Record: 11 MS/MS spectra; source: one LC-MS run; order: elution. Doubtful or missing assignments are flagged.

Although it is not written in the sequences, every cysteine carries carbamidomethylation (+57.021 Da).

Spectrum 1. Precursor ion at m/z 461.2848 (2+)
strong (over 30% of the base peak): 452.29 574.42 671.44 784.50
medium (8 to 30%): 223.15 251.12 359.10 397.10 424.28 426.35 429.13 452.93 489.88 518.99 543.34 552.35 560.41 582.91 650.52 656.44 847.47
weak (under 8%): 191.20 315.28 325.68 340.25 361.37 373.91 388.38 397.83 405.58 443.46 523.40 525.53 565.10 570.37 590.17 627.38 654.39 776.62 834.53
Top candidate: HITGRPIK - fairly confident
Precursor neutral mass: 920.555 Da
Fragment matches: 223.15 -> a2, 251.12 -> b2, 340.25 -> y3-NH3, 452.29 -> precursor-H2O(2+), 570.37 -> y5, 654.39 -> y6-NH3, 671.44 -> y6, 784.50 -> y7

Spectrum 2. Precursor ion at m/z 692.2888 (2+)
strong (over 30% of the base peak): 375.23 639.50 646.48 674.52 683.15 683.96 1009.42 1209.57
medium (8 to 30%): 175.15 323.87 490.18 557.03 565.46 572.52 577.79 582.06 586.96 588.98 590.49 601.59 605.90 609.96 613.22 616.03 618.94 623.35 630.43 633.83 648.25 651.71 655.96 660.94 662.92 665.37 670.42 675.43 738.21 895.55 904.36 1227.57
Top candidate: FGGSNCDRDAER - confident
Precursor neutral mass: 1382.563 Da
Fragment matches: 175.15 -> y1, 375.23 -> y3, 490.18 -> y4, 590.49 -> y10(2+), 609.96 -> y11-H2O(2+), 618.94 -> y11(2+), 623.35 -> b6, 646.48 -> y5, 683.15 -> precursor-H2O(2+), 738.21 -> b7, 904.36 -> y7-NH3, 1009.42 -> b9, 1209.57 -> b11

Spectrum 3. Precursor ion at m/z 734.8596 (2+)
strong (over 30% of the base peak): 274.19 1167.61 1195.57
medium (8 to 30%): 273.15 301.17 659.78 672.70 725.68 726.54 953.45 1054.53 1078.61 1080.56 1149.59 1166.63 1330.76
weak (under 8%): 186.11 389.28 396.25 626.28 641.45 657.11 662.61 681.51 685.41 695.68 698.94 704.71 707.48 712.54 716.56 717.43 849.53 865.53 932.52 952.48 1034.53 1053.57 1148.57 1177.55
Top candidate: unassigned
Precursor neutral mass: 1467.705 Da

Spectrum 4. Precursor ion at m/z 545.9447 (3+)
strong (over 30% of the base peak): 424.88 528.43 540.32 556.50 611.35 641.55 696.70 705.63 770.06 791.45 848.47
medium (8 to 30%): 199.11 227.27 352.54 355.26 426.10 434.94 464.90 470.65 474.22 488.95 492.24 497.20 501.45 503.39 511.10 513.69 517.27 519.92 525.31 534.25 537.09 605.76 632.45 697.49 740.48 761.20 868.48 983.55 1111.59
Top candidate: GGAGEPGKNGAKGEPGPR - fairly confident
Precursor neutral mass: 1634.812 Da
Fragment matches: 434.94 -> y9(2+), 492.24 -> y10(2+), 540.32 -> precursor-H2O(3+), 605.76 -> b14(2+), 740.48 -> y7, 761.20 -> y16(2+), 868.48 -> y9

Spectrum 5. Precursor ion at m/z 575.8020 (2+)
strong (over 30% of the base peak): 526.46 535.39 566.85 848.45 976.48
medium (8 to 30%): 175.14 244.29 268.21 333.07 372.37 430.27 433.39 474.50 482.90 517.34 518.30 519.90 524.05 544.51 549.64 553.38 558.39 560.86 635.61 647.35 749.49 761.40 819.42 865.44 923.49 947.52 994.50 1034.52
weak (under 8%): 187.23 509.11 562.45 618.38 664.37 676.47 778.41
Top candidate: VSVSNEGFRR - confident
Precursor neutral mass: 1149.589 Da
Fragment matches: 175.14 -> y1, 187.23 -> b2, 268.21 -> b3-H2O, 333.07 -> y5(2+), 433.39 -> y7(2+), 482.90 -> y8(2+), 517.34 -> y4-H2O or y9-H2O(2+), 518.30 -> y4-NH3, 526.46 -> y9(2+), 535.39 -> y4, 566.85 -> precursor-H2O(2+), 647.35 -> y5-NH3, 664.37 -> y5, 761.40 -> y6-NH3, 778.41 -> y6, 848.45 -> y7-NH3, 865.44 -> y7, 947.52 -> y8-NH3, 976.48 -> b9, 1034.52 -> y9-NH3

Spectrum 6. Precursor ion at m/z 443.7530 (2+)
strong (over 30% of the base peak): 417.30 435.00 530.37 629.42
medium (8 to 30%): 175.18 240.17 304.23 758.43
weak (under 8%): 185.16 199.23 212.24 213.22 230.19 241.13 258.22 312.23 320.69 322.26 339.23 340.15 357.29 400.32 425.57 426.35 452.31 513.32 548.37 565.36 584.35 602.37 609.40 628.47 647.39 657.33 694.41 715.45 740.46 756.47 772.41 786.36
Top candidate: QEVLLER - confident
Precursor neutral mass: 885.491 Da
Fragment matches: 175.18 -> y1, 230.19 -> a2, 240.17 -> b2-H2O, 258.22 -> b2, 304.23 -> y2, 339.23 -> b3-H2O, 340.15 -> b3-NH3, 357.29 -> b3, 400.32 -> y3-NH3, 417.30 -> y3, 435.00 -> precursor-H2O(2+), 452.31 -> b4-H2O, 513.32 -> y4-NH3, 530.37 -> y4, 565.36 -> b5-H2O, 629.42 -> y5, 694.41 -> b6-H2O, 740.46 -> y6-H2O, 758.43 -> y6

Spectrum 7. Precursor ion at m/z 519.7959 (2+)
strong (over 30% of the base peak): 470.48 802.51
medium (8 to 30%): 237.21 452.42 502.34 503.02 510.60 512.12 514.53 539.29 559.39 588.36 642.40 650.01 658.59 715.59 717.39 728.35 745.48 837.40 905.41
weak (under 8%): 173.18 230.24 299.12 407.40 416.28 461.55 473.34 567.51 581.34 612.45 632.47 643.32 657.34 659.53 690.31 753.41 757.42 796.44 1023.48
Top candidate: VHGWVVSVR - fairly confident
Precursor neutral mass: 1037.577 Da
Fragment matches: 237.21 -> b2, 470.48 -> y8(2+), 510.60 -> precursor-H2O(2+), 559.39 -> y5, 728.35 -> y6-NH3, 745.48 -> y6, 802.51 -> y7

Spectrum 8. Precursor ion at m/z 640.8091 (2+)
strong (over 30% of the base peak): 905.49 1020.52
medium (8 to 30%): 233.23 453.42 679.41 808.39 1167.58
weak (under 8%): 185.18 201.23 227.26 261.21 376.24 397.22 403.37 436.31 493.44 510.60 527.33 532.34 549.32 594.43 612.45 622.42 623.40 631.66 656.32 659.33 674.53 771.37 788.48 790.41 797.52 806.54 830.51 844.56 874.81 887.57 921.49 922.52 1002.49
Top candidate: LFDPEFEREV - fairly confident
Precursor neutral mass: 1279.604 Da
Fragment matches: 233.23 -> a2, 261.21 -> b2, 376.24 -> b3, 403.37 -> y3, 453.42 -> y7(2+), 532.34 -> y4, 679.41 -> y5, 790.41 -> y6-H2O, 808.39 -> y6, 887.57 -> y7-H2O, 905.49 -> y7, 1002.49 -> y8-H2O, 1020.52 -> y8, 1167.58 -> y9

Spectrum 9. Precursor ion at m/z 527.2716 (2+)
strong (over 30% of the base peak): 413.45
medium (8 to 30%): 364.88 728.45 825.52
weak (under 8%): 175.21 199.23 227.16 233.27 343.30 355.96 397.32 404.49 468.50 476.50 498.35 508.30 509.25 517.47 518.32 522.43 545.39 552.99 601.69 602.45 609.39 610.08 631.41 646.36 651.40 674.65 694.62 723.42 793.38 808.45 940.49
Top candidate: no peptide assigned
Precursor neutral mass: 1052.529 Da

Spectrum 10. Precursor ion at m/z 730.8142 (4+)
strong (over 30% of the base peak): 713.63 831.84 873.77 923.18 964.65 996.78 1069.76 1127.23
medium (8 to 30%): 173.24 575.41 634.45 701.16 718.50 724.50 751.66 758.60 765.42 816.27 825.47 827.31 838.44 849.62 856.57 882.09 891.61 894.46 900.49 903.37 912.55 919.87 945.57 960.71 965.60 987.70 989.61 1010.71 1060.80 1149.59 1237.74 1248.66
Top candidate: GEGGFGYDPIFEHDGETFAEMDTDRK - fairly confident
Precursor neutral mass: 2919.228 Da
Fragment matches: 634.45 -> y5, 713.63 -> y18(3+), 765.42 -> y6, 825.47 -> y21(3+), 882.09 -> y15-H2O(2+), 894.46 -> y7, 964.65 -> y16(2+), 1069.76 -> y18(2+), 1127.23 -> y19(2+)

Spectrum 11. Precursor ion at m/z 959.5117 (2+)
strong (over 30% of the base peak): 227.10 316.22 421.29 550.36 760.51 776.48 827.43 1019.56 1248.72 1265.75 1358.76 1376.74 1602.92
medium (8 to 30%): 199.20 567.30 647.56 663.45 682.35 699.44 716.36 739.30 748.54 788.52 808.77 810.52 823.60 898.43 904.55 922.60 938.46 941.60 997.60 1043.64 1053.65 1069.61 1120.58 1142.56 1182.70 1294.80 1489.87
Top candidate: LLPPLIEPLGSDTQQPEA - fairly confident
Precursor neutral mass: 1917.009 Da
Fragment matches: 199.20 -> a2, 227.10 -> b2, 316.22 -> y3, 421.29 -> b4, 647.56 -> b6, 748.54 -> a7, 776.48 -> b7, 788.52 -> y7, 1043.64 -> b10, 1142.56 -> y11, 1602.92 -> b15

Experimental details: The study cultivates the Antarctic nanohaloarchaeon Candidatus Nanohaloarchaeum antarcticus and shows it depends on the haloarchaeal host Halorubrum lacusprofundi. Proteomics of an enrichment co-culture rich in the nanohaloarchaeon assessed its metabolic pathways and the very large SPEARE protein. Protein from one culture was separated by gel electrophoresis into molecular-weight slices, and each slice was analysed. Sample details: run type: fraction series; organism: Candidatus Nanohaloarchaeum antarcticus with Halorubrum lacusprofundi (enrichment co-culture); material: cells (whole cell protein extract); extract: SDS-PAGE gel slice, in-gel trypsin digest; fraction: gel slice below 52 kDa. Cleavage enzyme: trypsin. Spectra from Orbitrap Fusion Lumos. Fragment m/z values are accurate only to about 0.5.